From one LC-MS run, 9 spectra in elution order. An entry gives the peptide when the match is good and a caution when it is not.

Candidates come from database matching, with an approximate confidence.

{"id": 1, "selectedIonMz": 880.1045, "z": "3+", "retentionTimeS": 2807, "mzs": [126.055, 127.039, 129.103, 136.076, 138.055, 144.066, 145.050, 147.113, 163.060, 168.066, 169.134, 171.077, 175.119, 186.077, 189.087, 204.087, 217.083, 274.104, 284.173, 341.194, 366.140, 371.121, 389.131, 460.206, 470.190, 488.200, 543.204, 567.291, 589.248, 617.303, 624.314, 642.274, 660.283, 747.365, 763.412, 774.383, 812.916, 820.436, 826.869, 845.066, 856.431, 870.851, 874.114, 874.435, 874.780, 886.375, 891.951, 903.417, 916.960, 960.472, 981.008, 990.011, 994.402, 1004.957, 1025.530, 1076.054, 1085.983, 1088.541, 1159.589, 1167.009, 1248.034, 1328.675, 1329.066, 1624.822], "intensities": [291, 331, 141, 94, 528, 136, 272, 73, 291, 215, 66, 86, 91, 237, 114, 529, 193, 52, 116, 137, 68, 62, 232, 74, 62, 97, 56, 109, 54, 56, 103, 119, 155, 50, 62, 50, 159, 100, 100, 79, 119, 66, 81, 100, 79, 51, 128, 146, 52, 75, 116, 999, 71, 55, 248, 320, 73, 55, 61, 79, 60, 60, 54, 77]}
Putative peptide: SEGDVTAPVASPAQHDAGKPVPADH[Carbamidomethyl]K (tentative, 45%); or SEGDVTAPVASPAQH[Carbamidomethyl]DAGKPVPADHK (speculative, 20%)
Precursor neutral mass: 2637.292 Da
Fragment ions, assuming the first: y1 147.113; y2 341.194; y5 624.314; y7 820.436; y12 1328.675; y15 1624.822; y15 2+ 812.916; y16 2+ 856.431; y17 2+ 891.951; y19 2+ 990.011; y20 2+ 1025.530; y21 2+ 1076.054; b2 217.083; b3 274.104; b4 389.131; b5 488.200; b6 589.248; b7 660.283; y1-H2O 129.103; y19-H2O 2+ 981.008; b4-H2O 371.121; b5-H2O 470.190; b7-H2O 642.274; a2 189.087; a5 460.206; precursor-NH3 3+ 874.435

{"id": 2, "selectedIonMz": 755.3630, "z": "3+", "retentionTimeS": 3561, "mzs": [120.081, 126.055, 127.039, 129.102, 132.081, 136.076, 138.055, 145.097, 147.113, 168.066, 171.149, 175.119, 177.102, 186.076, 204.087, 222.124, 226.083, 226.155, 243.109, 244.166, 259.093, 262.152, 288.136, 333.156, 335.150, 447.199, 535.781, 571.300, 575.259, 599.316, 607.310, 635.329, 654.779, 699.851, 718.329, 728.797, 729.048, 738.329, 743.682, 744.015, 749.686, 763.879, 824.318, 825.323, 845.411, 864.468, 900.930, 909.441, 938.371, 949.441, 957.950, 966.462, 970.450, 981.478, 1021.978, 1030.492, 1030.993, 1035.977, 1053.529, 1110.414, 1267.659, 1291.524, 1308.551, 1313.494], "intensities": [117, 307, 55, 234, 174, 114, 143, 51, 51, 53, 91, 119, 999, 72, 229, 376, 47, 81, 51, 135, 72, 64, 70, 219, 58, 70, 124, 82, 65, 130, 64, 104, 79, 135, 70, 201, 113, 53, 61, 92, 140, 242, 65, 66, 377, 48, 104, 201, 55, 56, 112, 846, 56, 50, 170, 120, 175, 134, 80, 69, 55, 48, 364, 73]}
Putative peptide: [Carbamidomethyl]-FQNQYQEQAPVRPTGQC[Carbamidomethyl]R (good, 85%)
Molecular formula: C95H146N32O31S; Backbone bonds with an ion: 12 of 17; Precursor neutral mass: 2263.067 Da
Fragment ions: y1 175.119; y2 335.150; y6 718.329; y9 2+ 535.781; y10 2+ 571.300; y11 2+ 635.329; y12 2+ 699.851; y13 2+ 763.879; y14 2+ 845.411; y15 2+ 909.441; y16 2+ 966.462; y17 2+ 1030.492; b2 333.156; b3 447.199; b4 575.259; y9-NH3 1053.529; y15-NH3 2+ 900.930; y16-NH3 2+ 957.950; y17-NH3 2+ 1021.978; a1 177.102; precursor-NH3 3+ 749.686; int. QN 243.109; Imm-F 120.081; Imm-Y 136.076; y17 2+ iso1 1030.993

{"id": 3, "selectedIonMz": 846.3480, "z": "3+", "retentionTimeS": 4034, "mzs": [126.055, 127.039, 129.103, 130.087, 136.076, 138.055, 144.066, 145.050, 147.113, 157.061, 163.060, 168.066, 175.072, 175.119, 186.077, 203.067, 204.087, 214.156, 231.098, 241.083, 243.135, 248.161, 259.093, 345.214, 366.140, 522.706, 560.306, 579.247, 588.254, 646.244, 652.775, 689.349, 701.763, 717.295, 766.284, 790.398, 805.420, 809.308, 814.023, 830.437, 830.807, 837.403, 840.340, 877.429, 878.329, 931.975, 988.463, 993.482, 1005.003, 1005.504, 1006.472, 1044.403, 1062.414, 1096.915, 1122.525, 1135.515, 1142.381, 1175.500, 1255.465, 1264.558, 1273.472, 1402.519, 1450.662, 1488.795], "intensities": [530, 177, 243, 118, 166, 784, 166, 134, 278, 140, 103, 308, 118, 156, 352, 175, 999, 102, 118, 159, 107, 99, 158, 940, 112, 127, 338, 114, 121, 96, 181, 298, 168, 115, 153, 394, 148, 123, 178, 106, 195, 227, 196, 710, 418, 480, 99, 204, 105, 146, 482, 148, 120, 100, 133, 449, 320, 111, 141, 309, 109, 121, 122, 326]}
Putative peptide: SDGDDRYS[Phospho]PSLEEESTESQPTK (firm, 98%)
Molecular formula: C99H154N27O49P; Backbone bonds with an ion: 13 of 21; Precursor neutral mass: 2536.022 Da
Fragment ions: y1 147.113; y2 248.161; y3 345.214; y5 560.306; y6 689.349; y7 790.398; y8 877.429; y9 1006.472; y10 1135.515; y11 1264.558; b2 203.067; b6 646.244; b7 809.308; b11 1273.472; b12 1402.519; b12 2+ 701.763; b13 2+ 766.284; b14 2+ 830.807; b19 2+ 1096.915; y1-H2O 129.103; y1-NH3 130.087; y9-H2O 988.463; b8-H3PO4 878.329; b10-H3PO4 1062.414; b10-H2O 1142.381; b11-H3PO4 1175.500; b11-H2O 1255.465; b11-H3PO4 2+ 588.254; b12-H3PO4 2+ 652.775; b13-H3PO4 2+ 717.295; a2 175.072; precursor-H2O 3+ 840.340; int. TE 231.098; int. EE-H2O 241.083; int. LE 243.135; int. EE 259.093; Imm-Y 136.076

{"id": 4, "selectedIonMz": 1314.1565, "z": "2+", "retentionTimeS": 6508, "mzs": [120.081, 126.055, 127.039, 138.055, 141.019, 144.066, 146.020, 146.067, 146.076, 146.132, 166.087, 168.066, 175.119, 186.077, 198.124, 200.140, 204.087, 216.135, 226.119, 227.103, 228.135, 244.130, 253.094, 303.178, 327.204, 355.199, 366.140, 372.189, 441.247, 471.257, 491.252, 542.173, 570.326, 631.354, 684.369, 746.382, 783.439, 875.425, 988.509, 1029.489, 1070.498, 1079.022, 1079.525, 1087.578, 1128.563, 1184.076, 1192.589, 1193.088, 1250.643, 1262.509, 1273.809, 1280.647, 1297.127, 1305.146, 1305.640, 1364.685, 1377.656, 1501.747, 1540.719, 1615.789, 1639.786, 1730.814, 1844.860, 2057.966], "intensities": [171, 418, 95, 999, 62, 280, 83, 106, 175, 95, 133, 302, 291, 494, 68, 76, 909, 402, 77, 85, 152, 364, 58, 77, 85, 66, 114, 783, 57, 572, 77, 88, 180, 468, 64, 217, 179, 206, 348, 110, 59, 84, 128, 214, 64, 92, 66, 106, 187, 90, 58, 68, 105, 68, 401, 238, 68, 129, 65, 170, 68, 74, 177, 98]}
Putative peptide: [Carbamidomethyl]-SVQVVNVNDNHNYVLEDNTLQR (fair, 75%)
Precursor neutral mass: 2626.298 Da
Fragment ions: y1 175.119; y2 303.178; y5 631.354; y6 746.382; y7 875.425; y8 988.509; y9 1087.578; y10 1250.643; y11 1364.685; y12 1501.747; y13 1615.789; y14 1730.814; y15 1844.860; y17 2057.966; y17 2+ 1029.489; y18 2+ 1079.022; y19 2+ 1128.563; y20 2+ 1192.589; b2 244.130; b3 372.189; b4 471.257; b5 570.326; b6 684.369; b7 783.439; b12 1377.656; b13 1540.719; b14 1639.786; y20-NH3 2+ 1184.076; b2-H2O 226.119; a2 216.135; precursor-H2O 2+ 1305.146; precursor-NH3 2+ 1305.640; int. VQ-CO 200.140; int. VQ 228.135; int. VQV 327.204; int. QVVN 441.247; y18 2+ iso1 1079.525; y20 2+ iso1 1193.088

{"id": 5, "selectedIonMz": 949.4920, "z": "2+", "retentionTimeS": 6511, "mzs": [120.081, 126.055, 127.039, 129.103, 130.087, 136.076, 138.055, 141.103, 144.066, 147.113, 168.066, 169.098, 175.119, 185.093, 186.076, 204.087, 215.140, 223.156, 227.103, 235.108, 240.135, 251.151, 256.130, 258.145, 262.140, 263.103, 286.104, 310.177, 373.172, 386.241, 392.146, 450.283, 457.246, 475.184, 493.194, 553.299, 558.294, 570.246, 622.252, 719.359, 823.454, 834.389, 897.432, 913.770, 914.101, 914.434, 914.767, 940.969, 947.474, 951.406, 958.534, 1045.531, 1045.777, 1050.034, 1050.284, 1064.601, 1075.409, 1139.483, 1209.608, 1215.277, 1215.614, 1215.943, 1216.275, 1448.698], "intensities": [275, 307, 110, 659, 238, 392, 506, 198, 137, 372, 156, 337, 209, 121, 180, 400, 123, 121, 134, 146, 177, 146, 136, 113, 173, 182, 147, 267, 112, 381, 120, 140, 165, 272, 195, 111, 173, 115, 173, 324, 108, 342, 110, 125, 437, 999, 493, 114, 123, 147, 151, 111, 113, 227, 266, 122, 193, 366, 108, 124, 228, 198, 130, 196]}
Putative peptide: KAHIMEIQLN[Deamidated]GGTIEDK (good, 90%)
Molecular formula: C81H136N22O28S; Backbone bonds with an ion: 7 of 16; Precursor neutral mass: 1896.969 Da
Fragment ions: y1 147.113; y2 262.140; y7 719.359; y8 834.389; y9 947.474; y13 1448.698; b4 450.283; b7 823.454; b9 1064.601; y1-H2O 129.103; y1-NH3 130.087; y3-H2O 373.172; precursor-NH3 2+ 940.969

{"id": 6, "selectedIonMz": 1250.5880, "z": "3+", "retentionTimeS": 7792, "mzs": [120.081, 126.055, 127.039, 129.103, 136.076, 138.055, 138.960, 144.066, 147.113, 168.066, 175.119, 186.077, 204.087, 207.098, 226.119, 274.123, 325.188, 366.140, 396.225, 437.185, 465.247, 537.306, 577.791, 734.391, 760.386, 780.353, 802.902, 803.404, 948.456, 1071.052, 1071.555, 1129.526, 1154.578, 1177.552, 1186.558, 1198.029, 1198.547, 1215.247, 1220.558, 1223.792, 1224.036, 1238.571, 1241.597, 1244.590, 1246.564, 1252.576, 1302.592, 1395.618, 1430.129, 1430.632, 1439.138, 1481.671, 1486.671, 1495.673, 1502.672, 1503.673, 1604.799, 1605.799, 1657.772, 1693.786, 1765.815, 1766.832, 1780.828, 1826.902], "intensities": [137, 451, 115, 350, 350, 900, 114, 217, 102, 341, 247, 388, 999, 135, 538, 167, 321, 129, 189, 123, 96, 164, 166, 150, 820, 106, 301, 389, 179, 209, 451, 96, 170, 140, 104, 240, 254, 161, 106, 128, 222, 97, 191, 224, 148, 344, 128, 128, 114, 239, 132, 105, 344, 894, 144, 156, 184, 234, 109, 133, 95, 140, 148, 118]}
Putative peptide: YTNTDGKPETITYFADETGYHAQGESIPQVASATS (good, 90%)
Molecular formula: C163H241N41O61; Backbone bonds with an ion: 8 of 34; Precursor neutral mass: 3748.742 Da
Fragment ions: y2 207.098; y8 760.386; b7 780.353; b22 2+ 1238.571; b23 2+ 1302.592; b25 2+ 1395.618; b26 2+ 1439.138; b27 2+ 1495.673; b30 2+ 1657.772; y12-NH3 1129.526; b26-H2O 2+ 1430.129; b26-NH3 2+ 1430.632; b27-H2O 2+ 1486.671; precursor-H2O 3+ 1244.590; int. PQV 325.188; int. PQVA 396.225; Imm-F 120.081; Imm-Y 136.076

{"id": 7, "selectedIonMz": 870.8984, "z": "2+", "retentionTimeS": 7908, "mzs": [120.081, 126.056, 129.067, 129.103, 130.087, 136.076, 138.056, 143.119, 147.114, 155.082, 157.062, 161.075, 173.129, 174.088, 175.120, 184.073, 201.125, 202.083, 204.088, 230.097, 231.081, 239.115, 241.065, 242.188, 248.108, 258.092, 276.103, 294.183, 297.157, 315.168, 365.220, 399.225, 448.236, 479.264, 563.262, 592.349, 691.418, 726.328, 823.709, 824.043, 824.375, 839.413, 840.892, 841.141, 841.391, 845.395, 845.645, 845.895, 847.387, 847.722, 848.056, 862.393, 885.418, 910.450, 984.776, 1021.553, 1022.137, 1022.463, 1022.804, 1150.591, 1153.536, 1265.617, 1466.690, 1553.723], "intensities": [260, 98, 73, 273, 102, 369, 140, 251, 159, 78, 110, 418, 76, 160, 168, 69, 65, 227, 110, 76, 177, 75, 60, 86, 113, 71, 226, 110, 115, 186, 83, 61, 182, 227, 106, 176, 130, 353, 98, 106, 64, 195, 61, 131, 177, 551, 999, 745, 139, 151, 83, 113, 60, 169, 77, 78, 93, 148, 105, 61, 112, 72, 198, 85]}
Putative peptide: [Carbamidomethyl]-MSGGSDEDDVVINAFK (speculative, 35%)
Precursor neutral mass: 1739.782 Da
Fragment ions: y1 147.114; y2 294.183; y3 365.220; y4 479.264; y5 592.349; y6 691.418; b2 276.103; y1-H2O 129.103; y1-NH3 130.087; b2-H2O 258.092; a1 161.075; a2 248.108; int. SGG-H2O 184.073; int. SGG 202.083; Imm-F 120.081

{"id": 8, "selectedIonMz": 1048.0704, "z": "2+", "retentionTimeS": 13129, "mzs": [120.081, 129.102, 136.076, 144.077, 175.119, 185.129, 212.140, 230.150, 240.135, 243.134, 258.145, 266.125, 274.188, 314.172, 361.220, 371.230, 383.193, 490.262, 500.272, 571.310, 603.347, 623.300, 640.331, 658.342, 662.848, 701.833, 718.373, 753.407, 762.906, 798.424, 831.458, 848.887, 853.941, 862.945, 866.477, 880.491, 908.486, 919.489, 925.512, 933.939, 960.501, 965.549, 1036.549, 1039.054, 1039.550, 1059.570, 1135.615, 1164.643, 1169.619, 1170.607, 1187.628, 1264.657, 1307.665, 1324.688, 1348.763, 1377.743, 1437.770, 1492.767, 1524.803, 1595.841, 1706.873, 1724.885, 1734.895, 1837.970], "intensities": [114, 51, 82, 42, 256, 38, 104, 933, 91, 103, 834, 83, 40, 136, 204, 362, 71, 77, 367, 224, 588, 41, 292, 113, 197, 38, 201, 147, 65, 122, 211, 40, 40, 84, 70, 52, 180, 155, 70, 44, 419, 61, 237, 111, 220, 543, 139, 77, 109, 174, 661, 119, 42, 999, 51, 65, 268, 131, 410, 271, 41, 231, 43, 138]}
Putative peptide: [Carbamidomethyl]-SLLEASLHQVEIDLESVR (fair, 70%)
Precursor neutral mass: 2094.126 Da
Fragment ions: y1 175.119; y2 274.188; y3 361.220; y4 490.262; y5 603.347; y6 718.373; y7 831.458; y8 960.501; y9 1059.570; y10 1187.628; y11 1324.688; y11 2+ 662.848; y12 1437.770; y13 1524.803; y13 2+ 762.906; y14 1595.841; y14 2+ 798.424; y15 1724.885; y15 2+ 862.945; y16 1837.970; y16 2+ 919.489; b2 258.145; b3 371.230; b4 500.272; b5 571.310; b6 658.342; b8 908.486; b9 1036.549; b10 1135.615; b11 1264.657; b12 1377.743; b13 1492.767; b15 1734.895; y10-H2O 1169.619; y10-NH3 1170.607; y11-NH3 1307.665; y15-H2O 1706.873; y15-H2O 2+ 853.941; b2-H2O 240.135; b6-H2O 640.331; a2 230.150; a8 880.491; precursor-H2O 2+ 1039.054; precursor-NH3 2+ 1039.550; int. LE 243.134; int. HQ 266.125; int. LEA 314.172

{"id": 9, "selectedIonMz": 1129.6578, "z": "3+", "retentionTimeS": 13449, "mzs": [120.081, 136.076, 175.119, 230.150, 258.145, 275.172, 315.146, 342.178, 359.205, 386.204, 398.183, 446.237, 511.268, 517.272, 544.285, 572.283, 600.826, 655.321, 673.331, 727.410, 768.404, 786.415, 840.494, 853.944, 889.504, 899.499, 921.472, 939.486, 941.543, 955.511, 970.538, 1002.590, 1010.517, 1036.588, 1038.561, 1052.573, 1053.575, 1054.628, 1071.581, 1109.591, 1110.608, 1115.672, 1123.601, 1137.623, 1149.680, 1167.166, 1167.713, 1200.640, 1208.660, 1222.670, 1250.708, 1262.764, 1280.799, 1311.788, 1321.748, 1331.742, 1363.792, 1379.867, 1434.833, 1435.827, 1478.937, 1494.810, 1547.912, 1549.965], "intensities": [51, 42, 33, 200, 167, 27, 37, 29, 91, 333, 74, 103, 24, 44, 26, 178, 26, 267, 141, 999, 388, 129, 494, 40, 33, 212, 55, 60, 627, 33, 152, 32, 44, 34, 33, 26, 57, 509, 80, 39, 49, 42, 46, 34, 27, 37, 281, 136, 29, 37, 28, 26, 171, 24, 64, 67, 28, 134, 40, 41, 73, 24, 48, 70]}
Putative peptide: [Carbamidomethyl]-SLQWTIIATFLYTEIAVVLLLTLPIASPSR (fair, 75%)
Precursor neutral mass: 3385.952 Da
Fragment ions: y1 175.119; y3 359.205; y4 446.237; y5 517.272; y7 727.410; y8 840.494; y9 941.543; y10 1054.628; y11 1167.713; y12 1280.799; y13 1379.867; y14 1478.937; y15 1549.965; b2 258.145; b3 386.204; b4 572.283; b5 673.331; b6 786.415; b7 899.499; b8 970.538; b9 1071.581; b11 1331.742; b12 1494.810; y3-NH3 342.178; b5-H2O 655.321; b6-H2O 768.404; b9-H2O 1053.575; b10-H2O 1200.640; a2 230.150; a4 544.285; int. QW 315.146; Imm-F 120.081; Imm-Y 136.076

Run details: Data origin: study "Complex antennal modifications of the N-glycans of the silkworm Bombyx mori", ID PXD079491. Species sampled: Bombyx mori. The study characterises the N-glycome and N-glycoproteome of the silkworm Bombyx mori larvae and pupae, including virus-susceptible and virus-resistant strains, and finds glucuronylated and phosphorylcholine-modified glycans. The deposited run is a HILIC-enriched tryptic glycopeptide sample used to identify which proteins carry these glycans. Recorded for this sample: extract: HILIC glycopeptide enrichment, trypsin in-solution digest. Proteins were subjected to digestion with trypsin. The spectra come from Q Exactive HF, and fragmentation was by HCD.